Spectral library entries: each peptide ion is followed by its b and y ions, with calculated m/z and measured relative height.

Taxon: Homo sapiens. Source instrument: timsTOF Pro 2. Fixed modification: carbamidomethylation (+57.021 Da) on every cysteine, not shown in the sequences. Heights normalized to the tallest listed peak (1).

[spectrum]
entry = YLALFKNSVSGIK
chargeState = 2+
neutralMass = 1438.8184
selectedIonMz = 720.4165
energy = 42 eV
> 277.155/0.408 [b2]
> 348.192/0.380 [b3]
> 461.276/1.000 [b4]
> 736.439/0.291 [b6]
> 832.489/0.230 [y8]
> 1092.641/0.380 [y10]
> 1163.678/0.432 [y11]

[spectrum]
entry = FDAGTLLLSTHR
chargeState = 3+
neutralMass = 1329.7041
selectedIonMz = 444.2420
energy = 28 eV
> 263.103/0.541 [b2]
> 312.178/0.410 [y2]
> 334.140/0.302 [b3]
> 363.716/0.041 [y6^2]
> 413.226/0.275 [y3]
> 492.209/0.329 [b5]
> 500.258/0.923 [y4]
> 592.325/0.504 [y11^2]
> 605.293/0.392 [b6]
> 613.342/1.000 [y5]
> 726.426/0.640 [y6]
> 839.510/0.347 [y7]
> 940.557/0.221 [y8]
> 997.579/0.144 [y9]
> 1019.541/0.041 [b10]

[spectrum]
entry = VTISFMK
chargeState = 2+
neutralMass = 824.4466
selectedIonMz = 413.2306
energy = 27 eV
> 278.153/0.127 [y2]
> 425.222/0.247 [y3]
> 512.254/0.667 [y4]
> 625.338/1.000 [y5]
> 726.385/0.524 [y6]

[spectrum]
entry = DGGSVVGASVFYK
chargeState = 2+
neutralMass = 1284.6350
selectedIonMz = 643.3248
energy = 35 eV
> 230.077/0.354 [b3]
> 310.176/0.240 [y2]
> 317.109/0.351 [b4]
> 416.178/0.169 [b5]
> 457.245/0.338 [y3]
> 515.246/0.211 [b6]
> 556.313/0.081 [y4]
> 643.305/0.412 [b8]
> 643.345/0.302 [y5]
> 714.382/0.425 [y6]
> 771.404/0.344 [y7]
> 870.472/1.000 [y8]
> 969.540/0.302 [y9]
> 1056.572/0.068 [y10]
> 1113.594/0.104 [y11]

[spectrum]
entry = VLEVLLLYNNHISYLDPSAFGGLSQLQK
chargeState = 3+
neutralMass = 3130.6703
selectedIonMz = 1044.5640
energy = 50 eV
> 275.171/0.066 [y2]
> 342.202/0.474 [b3]
> 441.271/0.423 [b4]
> 554.355/0.307 [b5]
> 603.346/0.511 [y5]
> 616.835/0.453 [y12^2]
> 667.439/1.000 [b6]
> 674.349/0.577 [y13^2]
> 716.430/0.533 [y6]
> 730.891/0.759 [y14^2]
> 773.452/0.781 [y7]
> 780.523/0.482 [b7]
> 830.473/0.365 [y8]
> 977.541/0.606 [y9]
> 1038.031/0.394 [y19^2]
> 1048.579/0.328 [y10]
> 1095.053/0.781 [y20^2]
> 1135.611/0.482 [y11]
> 1176.585/0.767 [y21^2]
> 1232.663/0.314 [y12]
> 1233.127/0.621 [y22^2]
> 1289.669/0.438 [y23^2]
> 1346.211/0.460 [y24^2]
> 1347.690/0.263 [y13]
> 1395.745/0.139 [y25^2]
> 1460.774/0.255 [y14]

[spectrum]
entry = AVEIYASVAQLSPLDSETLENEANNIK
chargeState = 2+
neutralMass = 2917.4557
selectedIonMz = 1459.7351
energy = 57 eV
> 374.240/0.713 [y3]
> 413.239/0.546 [b4]
> 488.283/0.454 [y4]
> 559.320/0.629 [y5]
> 576.303/0.991 [b5]
> 647.340/1.000 [b6]
> 688.362/0.898 [y6]
> 734.372/0.685 [b7]
> 802.405/0.463 [y7]
> 833.440/0.528 [b8]
> 904.477/0.204 [b9]
> 931.448/0.648 [y8]
> 1032.536/0.759 [b10]
> 1044.532/0.611 [y9]
> 1145.580/0.454 [y10]
> 1145.620/0.352 [b11]
> 1232.652/0.509 [b12]
> 1361.654/0.315 [y12]

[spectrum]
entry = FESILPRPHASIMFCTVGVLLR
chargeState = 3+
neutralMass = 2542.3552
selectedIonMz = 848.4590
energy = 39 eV
> 364.150/0.648 [b3]
> 401.287/0.357 [y3]
> 477.234/1.000 [b4]
> 500.355/0.140 [y4]
> 539.296/0.173 [b9^2]
> 557.377/0.413 [y5]
> 574.814/0.464 [b10^2]
> 618.330/0.447 [b11^2]
> 656.445/0.693 [y6]
> 674.872/0.492 [b12^2]
> 740.392/0.682 [b13^2]
> 757.493/0.179 [y7]
> 813.927/0.793 [b14^2]
> 843.472/0.369 [b7]
> 893.942/0.419 [b15^2]
> 917.524/0.229 [y8]
> 977.529/0.318 [y17^2]
> 994.000/0.140 [b17^2]
> 1034.071/0.525 [y18^2]
> 1064.592/0.369 [y9]
> 1077.584/0.307 [b9]
> 1134.129/0.425 [y20^2]
> 1195.633/0.279 [y10]
> 1198.651/0.318 [y21^2]
> 1308.717/0.173 [y11]

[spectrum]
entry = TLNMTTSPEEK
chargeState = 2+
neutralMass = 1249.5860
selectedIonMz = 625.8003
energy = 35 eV
> 329.182/0.500 [b3]
> 502.251/0.510 [y4]
> 589.283/0.769 [y5]
> 662.318/0.933 [b6]
> 690.330/0.981 [y6]
> 791.378/0.808 [y7]
> 922.419/0.481 [y8]
> 975.445/0.769 [b9]
> 1036.462/1.000 [y9]
> 1104.488/0.673 [b10]

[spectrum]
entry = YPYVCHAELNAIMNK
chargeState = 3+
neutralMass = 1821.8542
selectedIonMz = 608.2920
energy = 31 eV
> 505.280/0.427 [y4]
> 510.716/0.464 [b8^2]
> 523.255/0.393 [b4]
> 650.810/0.393 [y11^2]
> 659.798/0.498 [b11^2]
> 690.360/0.075 [y6]
> 700.345/0.452 [y12^2]
> 781.860/0.490 [b13^2]
> 781.876/1.000 [y13^2]
> 803.444/0.201 [y7]
> 830.403/0.594 [y14^2]